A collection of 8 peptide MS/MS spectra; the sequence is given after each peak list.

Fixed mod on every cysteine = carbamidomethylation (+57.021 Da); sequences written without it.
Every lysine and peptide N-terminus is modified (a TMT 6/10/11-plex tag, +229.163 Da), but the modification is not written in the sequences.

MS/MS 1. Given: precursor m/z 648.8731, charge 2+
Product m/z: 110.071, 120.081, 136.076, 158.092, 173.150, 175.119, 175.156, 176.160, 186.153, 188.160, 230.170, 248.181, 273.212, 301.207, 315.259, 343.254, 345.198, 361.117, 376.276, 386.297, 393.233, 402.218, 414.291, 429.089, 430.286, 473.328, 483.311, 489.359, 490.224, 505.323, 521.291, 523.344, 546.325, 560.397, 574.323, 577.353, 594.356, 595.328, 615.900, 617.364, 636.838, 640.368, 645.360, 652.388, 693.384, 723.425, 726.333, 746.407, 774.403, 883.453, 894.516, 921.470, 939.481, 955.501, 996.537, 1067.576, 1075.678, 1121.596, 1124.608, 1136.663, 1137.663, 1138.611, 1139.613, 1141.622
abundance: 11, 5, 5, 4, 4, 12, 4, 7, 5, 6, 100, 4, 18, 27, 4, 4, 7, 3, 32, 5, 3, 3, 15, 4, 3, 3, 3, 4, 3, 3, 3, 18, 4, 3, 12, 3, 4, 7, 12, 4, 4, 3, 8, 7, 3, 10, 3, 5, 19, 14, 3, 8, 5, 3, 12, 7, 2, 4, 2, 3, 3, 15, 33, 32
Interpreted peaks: 376.28 (y1 +K); 523.34 (y2 +F); 652.39 (y3 +E); 723.43 (y4 +A); 883.45 (y5 +C); 996.54 (y6 +L); 301.21 (b1 +A); 414.29 (b2 +L); 574.32 (b3 +C); 645.36 (b4 +A); 774.40 (b5 +E); 921.47 (b6 +F); 273.21 (a1); 386.30 (a2); 546.33 (a3); 617.36 (a4); 746.41 (a5); 361.12 (int(CAE)); 120.08 (imm(F)); 230.17 (intact tag)
Top candidate: ALCAEFK (confidence 99%)
Elemental formula: C53[13C]8H99N11[15N]2O15S; Bonds covered: 6 of 6; Measured neutral mass: 1295.732 Da

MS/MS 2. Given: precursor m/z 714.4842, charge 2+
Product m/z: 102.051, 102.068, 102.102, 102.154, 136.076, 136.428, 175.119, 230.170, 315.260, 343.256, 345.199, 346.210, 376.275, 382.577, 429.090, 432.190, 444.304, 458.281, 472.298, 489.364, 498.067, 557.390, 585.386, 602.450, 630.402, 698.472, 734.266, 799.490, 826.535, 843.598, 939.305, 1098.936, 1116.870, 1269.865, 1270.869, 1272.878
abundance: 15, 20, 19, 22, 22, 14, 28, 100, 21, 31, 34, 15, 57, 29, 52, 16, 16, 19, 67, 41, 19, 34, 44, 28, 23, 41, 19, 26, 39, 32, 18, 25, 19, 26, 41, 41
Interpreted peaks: 376.28 (y1 +K); 489.36 (y2 +L); 602.45 (y3 +L); 843.60 (y5 +LQ); 343.26 (b1 +L); 472.30 (b2 +E); 585.39 (b3 +I); 698.47 (b4 +L); 826.54 (b5 +Q); 315.26 (a1); 444.30 (a2); 557.39 (a3); 230.17 (intact tag)
Top candidate: LEILQLLK (confidence 99%)
Elemental formula: C62[13C]8H124N12[15N]2O16; Bonds covered: 7 of 7; Measured neutral mass: 1426.954 Da

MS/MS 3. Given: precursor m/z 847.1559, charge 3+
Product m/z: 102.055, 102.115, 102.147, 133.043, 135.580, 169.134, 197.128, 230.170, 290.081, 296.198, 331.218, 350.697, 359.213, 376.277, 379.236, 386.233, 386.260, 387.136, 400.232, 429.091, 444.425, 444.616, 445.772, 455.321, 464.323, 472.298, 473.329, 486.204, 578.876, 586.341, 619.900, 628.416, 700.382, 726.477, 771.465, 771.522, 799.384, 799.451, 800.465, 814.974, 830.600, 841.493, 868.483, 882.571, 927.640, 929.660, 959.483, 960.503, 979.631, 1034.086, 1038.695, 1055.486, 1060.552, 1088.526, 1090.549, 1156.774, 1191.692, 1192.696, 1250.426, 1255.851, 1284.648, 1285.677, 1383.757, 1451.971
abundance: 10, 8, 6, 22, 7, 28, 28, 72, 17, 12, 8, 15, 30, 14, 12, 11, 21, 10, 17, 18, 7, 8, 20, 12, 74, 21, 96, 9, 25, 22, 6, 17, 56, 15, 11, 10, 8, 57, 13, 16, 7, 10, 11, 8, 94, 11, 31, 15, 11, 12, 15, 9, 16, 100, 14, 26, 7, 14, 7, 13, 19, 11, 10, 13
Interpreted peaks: 376.28 (y1 +K); 473.33 (y2 +P); 830.60 (y3 +K); 927.64 (y4 +P); 464.32 (y4(2+)); 578.88 (y6(2+) +TQ); 628.42 (y7(2+) +V); 726.48 (y9(2+) +PV); 359.21 (b1 +E); 472.30 (b2 +L); 586.34 (b3 +N); 700.38 (b4 +N); 799.45 (b5 +V); 959.48 (b6 +C); 1088.53 (b7 +E); 1284.65 (b9 +PV); 455.32 (y2-18); 619.90 (y7-17(2+)); 331.22 (a1); 841.49 (p-17(3+)); 169.13 (int(PV-28)); 197.13 (int(PV)); 290.08 (int(CE)); 296.20 (int(PVV)); 387.14 (int(CEP)); 486.20 (int(VCEP)); 102.06 (imm(E)); 133.04 (imm(C(cam))); 230.17 (intact tag)
Top candidate: ELNNVCEPVVTQPKPK (confidence 99%)
Elemental formula: C104[13C]12H194N25[15N]3O32S; Bonds covered: 13 of 15; Measured neutral mass: 2538.446 Da

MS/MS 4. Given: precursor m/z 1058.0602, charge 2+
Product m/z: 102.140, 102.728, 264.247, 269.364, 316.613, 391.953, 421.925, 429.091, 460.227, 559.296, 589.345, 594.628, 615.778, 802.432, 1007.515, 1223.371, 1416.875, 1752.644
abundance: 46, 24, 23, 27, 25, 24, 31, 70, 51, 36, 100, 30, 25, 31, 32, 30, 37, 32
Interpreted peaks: 589.35 (y5); 460.23 (b2 +DD); 559.30 (b3 +V); 1007.52 (b7)
Top candidate: DDVPFFGPPLPDPAVFR (confidence 90%)
Elemental formula: C99[13C]4H148N21[15N]O26; Bonds covered: 4 of 16; Measured neutral mass: 2114.106 Da

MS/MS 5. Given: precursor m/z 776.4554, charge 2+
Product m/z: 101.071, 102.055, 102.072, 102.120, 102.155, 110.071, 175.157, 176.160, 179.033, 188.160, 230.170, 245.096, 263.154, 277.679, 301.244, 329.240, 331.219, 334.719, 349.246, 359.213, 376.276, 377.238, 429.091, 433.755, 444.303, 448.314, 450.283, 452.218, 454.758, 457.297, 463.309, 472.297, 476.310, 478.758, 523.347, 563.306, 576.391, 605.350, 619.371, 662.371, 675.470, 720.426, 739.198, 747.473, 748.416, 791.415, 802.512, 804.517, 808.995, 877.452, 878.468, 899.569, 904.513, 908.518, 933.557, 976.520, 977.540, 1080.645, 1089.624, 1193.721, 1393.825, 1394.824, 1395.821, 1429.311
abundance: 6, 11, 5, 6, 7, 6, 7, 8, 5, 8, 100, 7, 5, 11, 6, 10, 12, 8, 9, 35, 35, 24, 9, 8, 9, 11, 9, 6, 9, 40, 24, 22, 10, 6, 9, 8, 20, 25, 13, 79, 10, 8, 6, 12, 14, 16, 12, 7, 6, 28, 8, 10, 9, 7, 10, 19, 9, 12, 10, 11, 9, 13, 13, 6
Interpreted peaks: 376.28 (y1 +K); 463.31 (y2 +S); 576.39 (y3 +I); 675.47 (y4 +V); 804.52 (y5 +E); 933.56 (y6 +E); 1193.72 (y8 +LF); 359.21 (b1 +E); 472.30 (b2 +L); 619.37 (b3 +F); 748.42 (b4 +E); 877.45 (b5 +E); 976.52 (b6 +V); 1089.62 (b7 +I); 331.22 (a1); 444.30 (a2); 102.06 (imm(E)); 230.17 (intact tag)
Top candidate: ELFEEVISK (confidence 99%)
Elemental formula: C66[13C]8H120N12[15N]2O21; Bonds covered: 8 of 8; Measured neutral mass: 1550.896 Da

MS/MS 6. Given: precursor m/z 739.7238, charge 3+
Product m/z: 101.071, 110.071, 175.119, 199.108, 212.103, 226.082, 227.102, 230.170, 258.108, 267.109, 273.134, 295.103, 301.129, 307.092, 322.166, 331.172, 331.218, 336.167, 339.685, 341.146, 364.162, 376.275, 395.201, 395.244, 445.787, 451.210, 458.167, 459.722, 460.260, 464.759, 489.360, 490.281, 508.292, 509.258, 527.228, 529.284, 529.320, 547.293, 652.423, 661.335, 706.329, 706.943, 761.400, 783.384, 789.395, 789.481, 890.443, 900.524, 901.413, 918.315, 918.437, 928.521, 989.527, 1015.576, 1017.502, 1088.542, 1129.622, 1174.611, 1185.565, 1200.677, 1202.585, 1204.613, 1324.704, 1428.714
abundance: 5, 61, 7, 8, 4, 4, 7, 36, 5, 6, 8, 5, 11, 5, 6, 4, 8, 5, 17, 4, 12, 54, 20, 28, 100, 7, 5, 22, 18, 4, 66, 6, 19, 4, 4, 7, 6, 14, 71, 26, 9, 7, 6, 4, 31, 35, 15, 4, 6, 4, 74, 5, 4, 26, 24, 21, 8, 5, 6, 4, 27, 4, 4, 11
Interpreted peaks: 376.28 (y1 +K); 489.36 (y2 +I); 652.42 (y3 +Y); 789.48 (y4 +H); 395.24 (y4(2+)); 1015.58 (y6 +PE); 508.29 (y6(2+)); 1129.62 (y7 +N); 331.22 (b1 +T); 460.26 (b2 +E); 547.29 (b3 +S); 661.34 (b4 +N); 789.40 (b5 +Q); 918.44 (b6 +E); 1017.50 (b7 +V); 1088.54 (b8 +A); 1202.59 (b9 +N); 529.28 (b3-18); 901.41 (b6-17); 1185.57 (b9-17); 761.40 (a5); 890.44 (a6); 199.11 (int(PE-28)); 212.10 (int(NP)); 227.10 (int(PE)); 258.11 (int(QE)); 267.11 (int(EH)); 273.13 (int(HY-28)); 301.13 (int(HY)); 341.15 (int(NPE)); 364.16 (int(PEH)); 527.23 (int(PEHY)); 101.07 (imm(Q)); 110.07 (imm(H)); 230.17 (intact tag)
Top candidate: TESNQEVANPEHYIK (confidence 99%)
Elemental formula: C91[13C]8H155N23[15N]2O32; Bonds covered: 13 of 14; Measured neutral mass: 2216.150 Da

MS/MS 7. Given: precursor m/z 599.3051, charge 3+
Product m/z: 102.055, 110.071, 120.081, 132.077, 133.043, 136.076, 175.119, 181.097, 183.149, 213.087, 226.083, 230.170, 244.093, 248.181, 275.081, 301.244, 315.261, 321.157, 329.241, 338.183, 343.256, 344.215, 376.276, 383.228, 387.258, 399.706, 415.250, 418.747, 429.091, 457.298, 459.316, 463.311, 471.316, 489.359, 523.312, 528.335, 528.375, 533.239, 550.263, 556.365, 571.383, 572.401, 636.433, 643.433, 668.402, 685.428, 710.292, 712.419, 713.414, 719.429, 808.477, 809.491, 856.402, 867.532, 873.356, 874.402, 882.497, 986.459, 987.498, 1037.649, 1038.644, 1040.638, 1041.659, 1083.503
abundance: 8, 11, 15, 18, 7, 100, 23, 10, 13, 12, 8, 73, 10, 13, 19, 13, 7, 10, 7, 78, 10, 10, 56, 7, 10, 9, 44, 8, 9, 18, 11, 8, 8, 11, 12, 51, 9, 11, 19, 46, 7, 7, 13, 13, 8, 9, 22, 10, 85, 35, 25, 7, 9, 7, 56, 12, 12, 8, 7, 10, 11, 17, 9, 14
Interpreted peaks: 175.12 (y1 +R); 338.18 (y2 +Y); 550.26 (y4 +PD); 710.29 (y5 +C); 873.36 (y6 +Y); 1083.50 (y8 +PL); 344.22 (b1 +N); 415.25 (b2 +A); 528.34 (b3 +L); 713.41 (b5 +AN); 321.16 (y2-17); 533.24 (y4-17); 387.26 (a2); 213.09 (int(PD)); 133.04 (imm(C(cam))); 136.08 (imm(Y)); 230.17 (intact tag)
Top candidate: NALANPLYCPDYR (confidence 99%)
Elemental formula: C77[13C]4H123N20[15N]O23S; Bonds covered: 9 of 12; Measured neutral mass: 1794.893 Da

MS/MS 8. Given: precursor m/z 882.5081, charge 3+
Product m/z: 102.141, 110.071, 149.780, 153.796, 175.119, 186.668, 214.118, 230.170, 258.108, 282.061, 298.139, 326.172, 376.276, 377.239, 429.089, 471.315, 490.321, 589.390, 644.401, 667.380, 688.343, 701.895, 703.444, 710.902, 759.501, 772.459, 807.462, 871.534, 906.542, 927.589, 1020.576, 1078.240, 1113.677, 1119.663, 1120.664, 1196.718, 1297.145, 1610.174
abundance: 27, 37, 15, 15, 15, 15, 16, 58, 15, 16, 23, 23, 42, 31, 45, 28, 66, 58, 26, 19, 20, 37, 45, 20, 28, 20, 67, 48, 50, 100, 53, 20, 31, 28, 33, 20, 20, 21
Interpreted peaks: 376.28 (y1 +K); 589.39 (y3 +VN); 759.50 (y5 +GI); 927.59 (y7 +PA); 377.24 (b1 +F); 490.32 (b2 +L); 644.40 (b4 +PG); 807.46 (b5 +Y); 906.54 (b6 +V); 1020.58 (b8 +GG); 214.12 (int(VN)); 258.11 (int(QE)); 230.17 (intact tag)
Top candidate: FLPGYVGGVQEGAITPAGIVNK (confidence 90%)
Elemental formula: C117[13C]8H199N27[15N]2O33; Bonds covered: 10 of 21; Measured neutral mass: 2644.502 Da

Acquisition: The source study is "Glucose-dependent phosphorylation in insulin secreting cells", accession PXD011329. This one is from Rattus norvegicus. Peptides were produced with trypsin as the protease. Instrument: LTQ Orbitrap Elite.